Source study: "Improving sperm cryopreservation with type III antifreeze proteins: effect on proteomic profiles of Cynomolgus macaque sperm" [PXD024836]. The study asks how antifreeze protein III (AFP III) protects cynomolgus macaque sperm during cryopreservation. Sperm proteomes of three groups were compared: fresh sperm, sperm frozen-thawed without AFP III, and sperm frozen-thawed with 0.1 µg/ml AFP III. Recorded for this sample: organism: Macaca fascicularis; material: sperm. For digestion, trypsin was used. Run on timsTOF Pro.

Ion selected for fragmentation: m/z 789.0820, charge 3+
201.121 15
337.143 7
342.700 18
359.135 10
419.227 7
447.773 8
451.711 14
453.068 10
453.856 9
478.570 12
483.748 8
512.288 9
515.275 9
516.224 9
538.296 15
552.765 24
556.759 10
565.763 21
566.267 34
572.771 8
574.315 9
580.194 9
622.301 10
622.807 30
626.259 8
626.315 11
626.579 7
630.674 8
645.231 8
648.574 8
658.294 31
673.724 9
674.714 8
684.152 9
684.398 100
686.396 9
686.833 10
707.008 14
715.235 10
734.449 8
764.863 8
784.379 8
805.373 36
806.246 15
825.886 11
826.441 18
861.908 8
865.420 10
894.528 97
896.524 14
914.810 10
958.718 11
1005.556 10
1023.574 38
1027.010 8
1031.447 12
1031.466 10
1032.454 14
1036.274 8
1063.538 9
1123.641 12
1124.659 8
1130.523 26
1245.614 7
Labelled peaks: 201.12: y2-NH3 | 342.70: y7 2+ | 447.77: y9 2+ | 451.71: b7 2+ | 512.29: y10 2+ | 516.22: b8 2+ | 538.30: internal PIGQAA | 556.76: b9-H2O 2+ | 565.76: b9 2+ | 622.30: b10 2+ | 658.29: b5 | 684.40: y7 | 805.37: b6 | 894.53: y9 | 1005.56: y10-H2O | 1023.57: y10 | 1031.47: b8 | 1130.52: b9
Proposed peptides:
1) EIHFMFPEVIVEPIPIGQAAK: 90%
Explained intensity: 49% | Backbone bonds with an ion: 9 of 20 | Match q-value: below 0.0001 | Neutral mass: 2364.224 Da